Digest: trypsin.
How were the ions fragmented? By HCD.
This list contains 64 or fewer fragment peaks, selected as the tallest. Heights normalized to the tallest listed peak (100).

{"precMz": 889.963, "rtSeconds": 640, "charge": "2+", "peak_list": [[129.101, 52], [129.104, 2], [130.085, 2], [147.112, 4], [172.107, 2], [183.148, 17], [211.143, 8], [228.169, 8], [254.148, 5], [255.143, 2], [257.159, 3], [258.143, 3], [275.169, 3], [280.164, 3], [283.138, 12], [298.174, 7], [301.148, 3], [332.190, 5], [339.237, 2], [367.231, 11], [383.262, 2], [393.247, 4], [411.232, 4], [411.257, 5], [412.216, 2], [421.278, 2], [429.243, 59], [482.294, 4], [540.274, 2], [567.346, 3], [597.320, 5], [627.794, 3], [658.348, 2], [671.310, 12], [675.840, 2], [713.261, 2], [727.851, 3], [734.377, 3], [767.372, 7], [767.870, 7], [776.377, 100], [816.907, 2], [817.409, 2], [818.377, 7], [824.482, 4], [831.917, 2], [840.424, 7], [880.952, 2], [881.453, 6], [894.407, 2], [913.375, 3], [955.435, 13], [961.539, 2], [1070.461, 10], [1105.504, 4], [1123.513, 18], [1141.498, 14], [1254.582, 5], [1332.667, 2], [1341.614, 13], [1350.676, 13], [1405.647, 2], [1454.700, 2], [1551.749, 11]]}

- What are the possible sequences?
  VKPISLADHC[+57.0215]TQPGQK (very strong)

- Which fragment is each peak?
  - y1-18, 129.101
- y1-17, 130.085
- y1, 147.112
- b2-17, 211.143
- b2, 228.169
- y2-18, 257.159
- y2-17, 258.143
- y2, 275.169
- internal-PIS-18, 280.164
- internal-QPG, 283.138
- internal-PIS, 298.174
- y3, 332.190
- internal-KPI, 339.237
- y4-18, 411.232
- internal-PISL, 411.257
- y4-17, 412.216
- b4-17, 421.278
- y4, 429.243
- internal-PISLA, 482.294
- y5-17, 540.274
- internal-PISLAD, 597.320
- y11^2, 627.794
- y6, 658.348
- y12^2, 671.310
- b12^2, 675.840
- y13^2, 727.851
- y14-18^2, 767.372
- y14-17^2, 767.870
- y14^2, 776.377
- b15^2, 816.907
- b15^2 13C, 817.409
- y7, 818.377
- b8, 824.482
- y15-17^2, 831.917
- y15^2, 840.424
- parent-18^2, 880.952
- parent-17^2, 881.453
- y8, 955.435
- b9, 961.539
- y9, 1070.461
- y10, 1141.498
- y11, 1254.582
- b12-18, 1332.667
- y12, 1341.614
- b12, 1350.676
- y13, 1454.700
- y14, 1551.749

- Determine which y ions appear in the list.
  y1, y2, y3, y4, y6, y7, y8, y9, y10, y11, y12, y13, y14 and y15.

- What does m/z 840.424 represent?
  At m/z 840.424: y15^2, corresponding to the last 15 residues (KPISLADHCTQPGQK), charge 2+.

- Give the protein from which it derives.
  Kallikrein-8 (KLK8, O60259), residues 136 to 151.